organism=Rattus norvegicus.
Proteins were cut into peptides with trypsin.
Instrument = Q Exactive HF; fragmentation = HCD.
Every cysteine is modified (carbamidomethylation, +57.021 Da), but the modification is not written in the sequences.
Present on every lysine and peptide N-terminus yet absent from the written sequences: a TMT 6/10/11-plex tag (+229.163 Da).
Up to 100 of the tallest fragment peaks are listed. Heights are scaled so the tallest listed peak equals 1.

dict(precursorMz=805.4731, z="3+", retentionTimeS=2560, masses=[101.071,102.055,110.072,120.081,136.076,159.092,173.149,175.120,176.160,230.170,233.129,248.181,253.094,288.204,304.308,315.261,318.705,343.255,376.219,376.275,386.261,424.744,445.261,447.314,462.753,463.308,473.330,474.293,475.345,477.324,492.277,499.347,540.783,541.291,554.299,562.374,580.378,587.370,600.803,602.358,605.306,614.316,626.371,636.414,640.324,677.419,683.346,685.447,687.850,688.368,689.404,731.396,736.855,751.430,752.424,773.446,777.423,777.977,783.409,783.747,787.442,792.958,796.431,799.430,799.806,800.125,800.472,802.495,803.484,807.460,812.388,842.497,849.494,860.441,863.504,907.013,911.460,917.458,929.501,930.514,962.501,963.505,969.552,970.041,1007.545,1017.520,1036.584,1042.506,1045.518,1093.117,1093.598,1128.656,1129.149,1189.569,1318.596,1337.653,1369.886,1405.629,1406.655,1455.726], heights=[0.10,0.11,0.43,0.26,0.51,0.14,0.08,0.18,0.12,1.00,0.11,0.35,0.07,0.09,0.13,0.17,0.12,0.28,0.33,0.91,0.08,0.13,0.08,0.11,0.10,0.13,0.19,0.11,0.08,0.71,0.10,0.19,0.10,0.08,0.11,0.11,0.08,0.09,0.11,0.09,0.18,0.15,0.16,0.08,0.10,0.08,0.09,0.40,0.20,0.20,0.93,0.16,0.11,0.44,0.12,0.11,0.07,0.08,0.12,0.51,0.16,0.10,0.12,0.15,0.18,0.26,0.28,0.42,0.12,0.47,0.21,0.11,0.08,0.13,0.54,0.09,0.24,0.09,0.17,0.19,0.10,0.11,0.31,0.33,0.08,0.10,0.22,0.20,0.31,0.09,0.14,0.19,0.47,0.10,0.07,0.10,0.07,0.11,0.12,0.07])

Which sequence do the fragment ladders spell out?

From precursor m/z 805.4731 and charge 3+, the neutral mass comes to 2413.397 Da.

y-ion ladder, read starting at the C-terminus, from H2O plus a proton (19.018):
y1 376.275: +357.257 = K(+229.16)
y2 477.324: +101.049 = T
y4 689.404: +212.080 = possibly D + P (order not shown)
y5 802.495: +113.091 = L/I
y? 1369.886: +567.391 = a gap that this step does not resolve
MH+ - last y ion: 1044.52 = a gap that this step does not resolve

Here is the b series, read from the N-terminus and starting from a proton (1.007):
b1 343.255: +342.248 = L/I with the terminal +229.16
b2 474.293: +131.038 = M
b3 602.358: +128.065 = Q
b4 731.396: +129.038 = E
b5 860.441: +129.045 = E
b6 917.458: +57.017 = G
b7 1045.518: +128.060 = Q

Partial sequence: LMQEEGQ[567.391]L[212.080]TK. I and L are not distinguished.

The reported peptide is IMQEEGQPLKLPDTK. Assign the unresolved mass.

- PLK[TMT6plex]: calculated 567.395, observed 567.391
- PD: calculated 212.080, observed 212.080
Its calculated mass is 2413.386 Da, and the precursor gives 2413.397.

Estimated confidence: secure
Peak labels: 376.28 (y_1) | 477.32 (y_2) | 689.40 (y_4) | 802.50 (y_5) | 580.38 (y_6 2+) | 1369.89 (y_8) | 685.45 (y_8 2+) | 777.98 (y_10 2+) | 842.50 (y_11 2+) | 1036.58 (y_14 2+) | 343.26 (b_1) | 474.29 (b_2) | 602.36 (b_3) | 731.40 (b_4) | 860.44 (b_5) | 917.46 (b_6) | 1045.52 (b_7) | 863.50 (b_11 2+) | 969.55 (b_13 2+) | 315.26 (a_1) | 1017.52 (a_7) | 799.81 (parent-NH3 3+) | 101.07 (immonium Q) | 102.06 (immonium E) | 230.17 (intact tag)
Likely co-fragmented peptide: GVIHDPYSEFMVEEHELR [z=3] - 175.12 (y_1) | 288.20 (y_2) | 386.26 (b_2) | 499.35 (b_3) | 683.35 (y_5) | 751.43 (b_5) | 812.39 (y_6) | 911.46 (y_7) | 1042.51 (y_8) | 1189.57 (y_9)